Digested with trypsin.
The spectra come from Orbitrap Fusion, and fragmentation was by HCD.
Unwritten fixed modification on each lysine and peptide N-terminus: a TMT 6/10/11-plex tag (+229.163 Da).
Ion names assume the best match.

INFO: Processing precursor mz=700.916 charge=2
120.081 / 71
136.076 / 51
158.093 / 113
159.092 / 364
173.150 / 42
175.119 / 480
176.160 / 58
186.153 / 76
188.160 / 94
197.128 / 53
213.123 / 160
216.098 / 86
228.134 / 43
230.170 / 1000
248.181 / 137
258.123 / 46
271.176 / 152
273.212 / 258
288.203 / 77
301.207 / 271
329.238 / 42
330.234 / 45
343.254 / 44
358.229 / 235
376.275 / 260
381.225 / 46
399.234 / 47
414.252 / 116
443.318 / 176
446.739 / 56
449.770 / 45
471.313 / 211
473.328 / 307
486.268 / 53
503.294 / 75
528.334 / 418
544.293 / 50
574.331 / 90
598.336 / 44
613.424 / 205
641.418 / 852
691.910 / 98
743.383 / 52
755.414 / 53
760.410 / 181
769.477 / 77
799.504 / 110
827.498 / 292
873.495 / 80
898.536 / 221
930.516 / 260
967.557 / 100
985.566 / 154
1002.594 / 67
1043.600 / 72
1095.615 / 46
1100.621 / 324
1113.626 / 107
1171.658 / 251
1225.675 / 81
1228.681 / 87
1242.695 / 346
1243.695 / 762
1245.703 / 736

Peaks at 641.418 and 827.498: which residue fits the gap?
Spacing 186.080 -> tryptophan (W), residue mass 186.079.

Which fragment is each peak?
158.09 [y1-NH3], 159.09 [immonium W], 175.12 [y1], 216.10 [int(SQ)], 228.13 [int(GLG)], 230.17 [whole tag], 258.12 [int(WA)], 271.18 [y2-NH3], 273.21 [a1], 288.20 [y2], 301.21 [b1], 330.23 [a2], 358.23 [b2], 399.23 [y3-NH3], 443.32 [a3], 471.31 [b3], 486.27 [y4-NH3], 503.29 [y4], 528.33 [b4], 574.33 [y5], 613.42 [a5], 641.42 [b5], 691.91 [p-H2O^2], 743.38 [y6-NH3], 760.41 [y6], 799.50 [a6], 827.50 [b6], 873.50 [y7], 898.54 [b7], 930.52 [y8], 967.56 [b8-H2O], 985.57 [b8], 1043.60 [y9], 1095.62 [b9-H2O], 1100.62 [y10], 1113.63 [b9]

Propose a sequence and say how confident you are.
1. AGLGLWASQIR, 99%

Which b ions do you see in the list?
b1, b2, b3, b4, b5, b6, b7, b8 and b9.

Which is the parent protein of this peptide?
Splicing factor 3B subunit 3 (Sf3b3, Q9W0M7), residues 866 to 876.

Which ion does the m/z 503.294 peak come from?
The identity of the m/z 503.294 peak is y4: the last 4 residues (SQIR), charge 1+.

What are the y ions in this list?
y1, y2, y4, y5, y6, y7, y8, y9 and y10.